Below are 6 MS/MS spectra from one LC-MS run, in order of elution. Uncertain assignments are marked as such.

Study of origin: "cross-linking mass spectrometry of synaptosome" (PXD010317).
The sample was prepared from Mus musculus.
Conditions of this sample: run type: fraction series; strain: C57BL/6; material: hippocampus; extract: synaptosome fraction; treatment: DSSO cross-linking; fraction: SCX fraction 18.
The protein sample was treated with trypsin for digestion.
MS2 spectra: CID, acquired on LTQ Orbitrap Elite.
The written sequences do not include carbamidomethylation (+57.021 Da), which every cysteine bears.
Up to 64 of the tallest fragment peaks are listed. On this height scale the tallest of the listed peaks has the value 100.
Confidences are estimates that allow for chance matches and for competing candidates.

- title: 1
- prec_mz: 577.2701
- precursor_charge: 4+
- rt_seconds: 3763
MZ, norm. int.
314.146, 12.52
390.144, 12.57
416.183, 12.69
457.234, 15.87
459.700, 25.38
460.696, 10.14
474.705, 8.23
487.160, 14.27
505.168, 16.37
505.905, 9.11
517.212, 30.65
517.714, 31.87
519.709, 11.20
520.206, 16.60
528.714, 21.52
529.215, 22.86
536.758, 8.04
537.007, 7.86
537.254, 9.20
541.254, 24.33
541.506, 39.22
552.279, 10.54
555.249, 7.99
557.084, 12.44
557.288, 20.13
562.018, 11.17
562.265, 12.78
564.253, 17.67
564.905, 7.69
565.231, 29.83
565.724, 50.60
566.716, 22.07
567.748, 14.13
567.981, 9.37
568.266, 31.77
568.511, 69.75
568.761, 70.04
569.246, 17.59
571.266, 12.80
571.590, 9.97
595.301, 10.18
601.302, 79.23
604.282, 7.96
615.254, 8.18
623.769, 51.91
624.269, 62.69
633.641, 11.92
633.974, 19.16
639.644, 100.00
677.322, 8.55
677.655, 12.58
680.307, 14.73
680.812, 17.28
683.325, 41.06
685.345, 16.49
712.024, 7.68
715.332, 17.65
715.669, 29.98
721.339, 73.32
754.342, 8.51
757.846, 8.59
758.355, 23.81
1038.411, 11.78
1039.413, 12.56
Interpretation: GSNMDFREPTEEERAQ[+0.9840]RPR
Conf.: 25%
Identified fragments: {"390.14": "b4", "457.23": "y11+++", "487.16": "b5-H2O", "505.17": "b5", "541.25": "y17++++", "541.51": "y17++++ M+1", "552.28": "y13+++", "601.30": "y14+++", "639.64": "y15+++", "683.33": "y16+++", "685.35": "y11++", "721.34": "y17+++"}

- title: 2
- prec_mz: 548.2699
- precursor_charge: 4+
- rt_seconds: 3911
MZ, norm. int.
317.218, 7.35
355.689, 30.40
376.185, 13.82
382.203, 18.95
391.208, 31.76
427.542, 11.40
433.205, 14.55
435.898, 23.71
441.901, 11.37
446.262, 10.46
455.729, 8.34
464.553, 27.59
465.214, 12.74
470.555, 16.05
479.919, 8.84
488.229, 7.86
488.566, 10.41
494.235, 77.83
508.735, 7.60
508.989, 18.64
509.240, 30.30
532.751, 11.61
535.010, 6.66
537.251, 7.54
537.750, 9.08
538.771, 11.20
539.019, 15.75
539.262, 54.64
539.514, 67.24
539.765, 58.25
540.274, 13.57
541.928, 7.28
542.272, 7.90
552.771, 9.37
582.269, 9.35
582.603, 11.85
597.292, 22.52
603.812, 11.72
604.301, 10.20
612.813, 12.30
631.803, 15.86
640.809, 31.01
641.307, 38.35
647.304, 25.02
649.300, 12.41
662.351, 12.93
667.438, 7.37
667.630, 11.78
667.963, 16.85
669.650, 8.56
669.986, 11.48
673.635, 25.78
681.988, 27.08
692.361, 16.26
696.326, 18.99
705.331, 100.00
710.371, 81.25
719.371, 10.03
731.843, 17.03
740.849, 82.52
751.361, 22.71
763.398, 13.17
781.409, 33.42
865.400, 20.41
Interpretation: KLLEAHEEQN[+0.9840]SEAYTEAVK
Conf.: 45%
Close rivals: KLLEAHEEQ[+0.9840]NSEAYTEAVK, 35%
Identified fragments for the first candidate: {"317.22": "y3", "355.69": "y6++", "382.20": "y7-H2O++", "391.21": "y7++", "427.54": "b11+++", "446.26": "y4", "455.73": "y8++", "470.56": "b12+++", "494.24": "b13+++", "582.27": "b15+++", "582.60": "b15+++ M+1", "597.29": "b10++", "631.80": "b11-H2O++", "640.81": "b11++", "641.31": "b11++ M+1", "681.99": "b18+++", "692.36": "y6-H2O", "696.33": "b12-H2O++", "705.33": "b12++", "710.37": "y6", "731.84": "b13-H2O++", "740.85": "b13++", "763.40": "y7-H2O", "781.41": "y7"}

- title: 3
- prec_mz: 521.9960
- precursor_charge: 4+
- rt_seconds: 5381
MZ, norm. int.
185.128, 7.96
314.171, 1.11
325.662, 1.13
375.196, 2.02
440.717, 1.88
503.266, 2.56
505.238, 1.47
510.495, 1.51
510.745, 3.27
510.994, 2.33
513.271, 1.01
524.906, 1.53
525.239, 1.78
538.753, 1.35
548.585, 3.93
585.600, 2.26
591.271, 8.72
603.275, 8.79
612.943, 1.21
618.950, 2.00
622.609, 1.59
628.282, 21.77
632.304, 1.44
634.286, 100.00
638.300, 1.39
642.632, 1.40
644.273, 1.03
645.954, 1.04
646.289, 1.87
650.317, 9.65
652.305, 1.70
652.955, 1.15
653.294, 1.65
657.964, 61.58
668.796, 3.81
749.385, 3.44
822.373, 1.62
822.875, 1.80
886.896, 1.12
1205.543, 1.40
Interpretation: LAEQAERYDEMVES[+27.9949]MKK
Conf.: 85%
Identified fragments: {"185.13": "b2", "314.17": "b3", "325.66": "y5++", "375.20": "y6++", "440.72": "y7++", "503.27": "y4-H2O", "505.24": "y8++", "513.27": "b5", "524.91": "y12+++", "525.24": "y12+++ M+1", "538.75": "b9++", "548.59": "y13+++", "591.27": "y14+++", "603.28": "b10++", "632.30": "y5-H2O", "634.29": "y15+++", "650.32": "y5", "657.96": "y16+++", "668.80": "b11++", "749.39": "y6", "822.37": "y13++", "822.88": "y13++ M+1", "1205.54": "b10"}

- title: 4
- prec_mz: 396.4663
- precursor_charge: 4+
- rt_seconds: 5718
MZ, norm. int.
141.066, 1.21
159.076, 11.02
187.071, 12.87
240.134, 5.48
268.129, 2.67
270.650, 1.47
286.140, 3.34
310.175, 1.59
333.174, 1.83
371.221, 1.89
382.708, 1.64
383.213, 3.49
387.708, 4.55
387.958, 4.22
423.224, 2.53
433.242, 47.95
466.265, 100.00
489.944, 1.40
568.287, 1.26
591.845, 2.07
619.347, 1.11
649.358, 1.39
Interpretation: N[+0.9840]AVDAFRVNVIHAR
Conf.: 90%
Identified fragments: {"159.08": "a2", "187.07": "b2", "268.13": "b3-H2O", "286.14": "b3", "371.22": "y9+++", "383.21": "y3", "433.24": "y11+++", "466.27": "y12+++", "489.94": "y13+++", "591.85": "y10++", "649.36": "y11++"}

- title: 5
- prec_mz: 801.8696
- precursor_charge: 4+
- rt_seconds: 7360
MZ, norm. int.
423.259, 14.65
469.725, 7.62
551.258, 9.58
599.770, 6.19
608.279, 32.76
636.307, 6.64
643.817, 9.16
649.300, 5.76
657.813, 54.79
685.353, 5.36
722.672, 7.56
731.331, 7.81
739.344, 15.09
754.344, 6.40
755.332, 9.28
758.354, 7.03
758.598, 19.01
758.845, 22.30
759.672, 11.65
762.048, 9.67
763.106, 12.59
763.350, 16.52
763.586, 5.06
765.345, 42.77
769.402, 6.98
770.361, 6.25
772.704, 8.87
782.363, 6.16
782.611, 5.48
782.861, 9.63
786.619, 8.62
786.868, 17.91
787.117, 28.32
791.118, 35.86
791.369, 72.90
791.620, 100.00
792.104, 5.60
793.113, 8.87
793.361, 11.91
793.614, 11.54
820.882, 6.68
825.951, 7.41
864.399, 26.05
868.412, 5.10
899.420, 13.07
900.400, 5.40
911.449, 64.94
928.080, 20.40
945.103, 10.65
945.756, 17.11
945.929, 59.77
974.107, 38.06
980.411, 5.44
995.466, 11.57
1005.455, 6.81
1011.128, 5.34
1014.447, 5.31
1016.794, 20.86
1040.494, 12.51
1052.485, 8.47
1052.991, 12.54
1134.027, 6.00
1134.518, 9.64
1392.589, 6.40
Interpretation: [+43.0058]-IQSHSRGEYNVYSTFQSHEPEFDYLK
Conf.: 50%
Identified fragments: {"423.26": "y3", "469.73": "b8++", "551.26": "b9++", "599.77": "b10-NH3++", "608.28": "b10++", "649.30": "b11-NH3++", "657.81": "b11++", "685.35": "y5", "739.34": "b12++", "765.35": "b19+++", "770.36": "y12++", "782.86": "b13++", "820.88": "y13++", "864.40": "y14++", "899.42": "y22+++", "911.45": "y7", "928.08": "b23+++", "945.10": "y23+++", "945.93": "y15++", "974.11": "y24+++", "995.47": "y16++", "1005.46": "b17-H2O++", "1016.79": "y25+++", "1040.49": "y8", "1052.49": "y17++", "1052.99": "y17++ M+1", "1134.03": "y18++"}

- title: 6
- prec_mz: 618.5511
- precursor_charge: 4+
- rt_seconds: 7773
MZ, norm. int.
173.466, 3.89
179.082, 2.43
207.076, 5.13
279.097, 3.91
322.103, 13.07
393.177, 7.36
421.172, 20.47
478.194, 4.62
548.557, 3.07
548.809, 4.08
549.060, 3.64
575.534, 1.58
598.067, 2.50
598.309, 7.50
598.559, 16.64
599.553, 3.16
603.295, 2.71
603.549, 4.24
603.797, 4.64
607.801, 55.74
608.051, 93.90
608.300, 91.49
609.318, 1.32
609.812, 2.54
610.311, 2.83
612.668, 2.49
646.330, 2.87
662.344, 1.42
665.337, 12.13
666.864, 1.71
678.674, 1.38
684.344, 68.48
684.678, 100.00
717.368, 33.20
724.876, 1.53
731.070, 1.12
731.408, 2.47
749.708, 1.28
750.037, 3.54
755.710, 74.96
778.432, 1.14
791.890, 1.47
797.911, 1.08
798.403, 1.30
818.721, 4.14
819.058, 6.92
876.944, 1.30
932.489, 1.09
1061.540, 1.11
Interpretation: [+43.0058]-YDVGGGERFDSLTDLVEHYKK
Conf.: 40%
Identified fragments: {"179.08": "a1", "207.08": "b1", "322.10": "b2", "393.18": "a3", "421.17": "b3", "478.19": "b4", "646.33": "y16+++", "665.34": "y17+++", "666.86": "y11++", "684.34": "y18+++", "684.68": "y18+++ M+1", "717.37": "y19+++", "755.71": "y20+++", "797.91": "y13++"}